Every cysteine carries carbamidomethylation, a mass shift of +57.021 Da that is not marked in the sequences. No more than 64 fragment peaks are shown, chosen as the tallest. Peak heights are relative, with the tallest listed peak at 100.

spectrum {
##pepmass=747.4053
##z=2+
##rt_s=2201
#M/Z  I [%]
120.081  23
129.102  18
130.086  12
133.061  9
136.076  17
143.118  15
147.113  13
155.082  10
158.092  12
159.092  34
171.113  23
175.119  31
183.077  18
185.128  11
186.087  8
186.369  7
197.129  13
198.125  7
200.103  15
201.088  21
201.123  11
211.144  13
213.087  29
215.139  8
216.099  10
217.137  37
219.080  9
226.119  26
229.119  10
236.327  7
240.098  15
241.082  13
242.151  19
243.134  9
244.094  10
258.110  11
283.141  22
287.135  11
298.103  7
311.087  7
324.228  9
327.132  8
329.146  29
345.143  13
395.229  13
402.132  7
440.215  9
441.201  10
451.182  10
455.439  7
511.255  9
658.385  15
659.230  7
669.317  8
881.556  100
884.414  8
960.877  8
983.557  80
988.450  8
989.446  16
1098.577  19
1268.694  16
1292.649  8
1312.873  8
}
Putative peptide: PQGLDPVEILQER (confident, 99%)
Mods: none | Theoretical neutral mass: 1492.7886 Da | Precursor error: +5.0 ppm | Matched intensity: 25% | Bond coverage: 6 of 12 | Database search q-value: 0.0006 | Protein match: SWI/SNF-related matrix-associated actin-dependent regulator of chromatin subfamily A member 2 (SMARCA2, P51531) | Position in protein: 334-346 | Species: Homo sapiens | Neutral mass: 1492.796 Da
Marked peaks: 158.092 y1-NH3; 175.119 y1; 198.125 a2; 226.119 b2; 283.141 b3; 287.135 y2-NH3; 441.201 int. DPVE; 511.255 b5; 658.385 y5; 983.557 y8; 1098.577 y9; 1268.694 y11

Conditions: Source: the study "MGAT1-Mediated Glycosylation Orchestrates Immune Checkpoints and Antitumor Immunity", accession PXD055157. The sample originates from Homo sapiens. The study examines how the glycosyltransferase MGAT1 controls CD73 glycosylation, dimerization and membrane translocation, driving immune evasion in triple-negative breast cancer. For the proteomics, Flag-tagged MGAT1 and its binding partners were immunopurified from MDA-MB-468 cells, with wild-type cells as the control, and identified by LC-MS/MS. Sample conditions: strain: MDA-MB-468; material: cell lysate; extract: anti-Flag immunopurification, on-bead digest. Digestion was done with trypsin. Acquisition details: instrument Q Exactive Plus, fragmentation HCD.